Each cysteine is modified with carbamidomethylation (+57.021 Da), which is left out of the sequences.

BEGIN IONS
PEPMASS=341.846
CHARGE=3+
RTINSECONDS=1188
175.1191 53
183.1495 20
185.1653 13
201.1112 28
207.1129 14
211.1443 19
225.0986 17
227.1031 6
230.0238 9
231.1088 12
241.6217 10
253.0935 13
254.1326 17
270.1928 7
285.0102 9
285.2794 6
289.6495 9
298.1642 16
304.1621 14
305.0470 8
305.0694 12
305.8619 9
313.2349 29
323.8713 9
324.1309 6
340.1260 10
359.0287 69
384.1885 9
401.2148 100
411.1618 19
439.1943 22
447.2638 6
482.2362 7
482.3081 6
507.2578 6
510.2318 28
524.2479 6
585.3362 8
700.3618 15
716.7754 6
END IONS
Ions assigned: 175.1191 is y1, 183.1495 is int. LP-CO, 201.1112 is y3++, 211.1443 is int. LP, 225.0986 is int. SH, 227.1031 is int. PE, 253.0935 is int. HD, 304.1621 is y2, 324.1309 is int. HDA, 340.1260 is int. SHD, 384.1885 is y3-NH3, 401.2148 is y3, 411.1618 is int. SHDA, 439.1943 is b4, 482.2362 is a5, 510.2318 is b5, 585.3362 is y5, 700.3618 is y6
Assignment: VSHDALPER
How sure: 99%
PTMs: none
Molecular formula: C43H70N14O15
Backbone bonds with an ion: 6 of 8

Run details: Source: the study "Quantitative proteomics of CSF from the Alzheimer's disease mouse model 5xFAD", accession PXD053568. Sample species: Mus musculus. Sample conditions: material: cerebrospinal fluid. For digestion, trypsin was used. Which instrument and fragmentation? Q Exactive HF and HCD.